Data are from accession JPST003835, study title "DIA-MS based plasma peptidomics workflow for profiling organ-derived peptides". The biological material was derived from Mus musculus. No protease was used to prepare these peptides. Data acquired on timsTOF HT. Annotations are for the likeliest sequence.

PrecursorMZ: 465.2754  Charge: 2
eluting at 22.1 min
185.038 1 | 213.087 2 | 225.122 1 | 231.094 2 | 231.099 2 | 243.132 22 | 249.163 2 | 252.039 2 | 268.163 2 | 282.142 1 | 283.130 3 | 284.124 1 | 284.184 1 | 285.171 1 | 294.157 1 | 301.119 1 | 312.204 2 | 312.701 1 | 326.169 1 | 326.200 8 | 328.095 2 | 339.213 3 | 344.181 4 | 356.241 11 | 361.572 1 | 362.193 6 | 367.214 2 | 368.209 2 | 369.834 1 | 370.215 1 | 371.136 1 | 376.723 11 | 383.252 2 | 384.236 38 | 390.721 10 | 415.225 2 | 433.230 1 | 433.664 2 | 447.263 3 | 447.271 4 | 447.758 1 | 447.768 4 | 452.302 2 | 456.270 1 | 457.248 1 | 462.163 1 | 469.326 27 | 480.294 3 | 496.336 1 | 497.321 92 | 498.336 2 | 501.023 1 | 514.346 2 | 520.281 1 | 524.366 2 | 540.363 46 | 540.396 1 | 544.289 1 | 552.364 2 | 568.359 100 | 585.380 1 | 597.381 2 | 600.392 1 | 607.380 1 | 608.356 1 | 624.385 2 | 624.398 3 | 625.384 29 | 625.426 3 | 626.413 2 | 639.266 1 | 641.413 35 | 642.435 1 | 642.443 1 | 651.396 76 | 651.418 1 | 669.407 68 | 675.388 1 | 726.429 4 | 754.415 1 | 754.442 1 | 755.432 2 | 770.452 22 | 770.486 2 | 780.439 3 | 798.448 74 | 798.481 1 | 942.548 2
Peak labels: internal TE-18 (213.087), internal TE (231.099), y2-18 (243.132), b5^2 (249.163), b3 (285.171), b7-18^2 (326.200), y3-18 (344.181), a4 (356.241), y3 (362.193), b4-17 (367.214), b4 (384.236), b8-18^2 (390.721), y4-18 (415.225), y4 (433.230), prec-18^2 (456.270), a5 (469.326), b5-17 (480.294), b5 (497.321), a6 (540.363), b6 (568.359), a7 (641.413), b7-18 (651.396), b7 (669.407), y8-18 (755.432), a8 (770.452), b8-18 (780.439), b8 (798.448)
Proposed peptide: RGAVIATEL (0.99)
Modifications: none
Precursor error: +2.2 ppm
Matched intensity: 83%
Protein: Eukaryotic translation initiation factor 3 subunit D (Eif3d, O70194)
Position in protein: 417-425
Species: Mus musculus
Neutral mass: 928.536 Da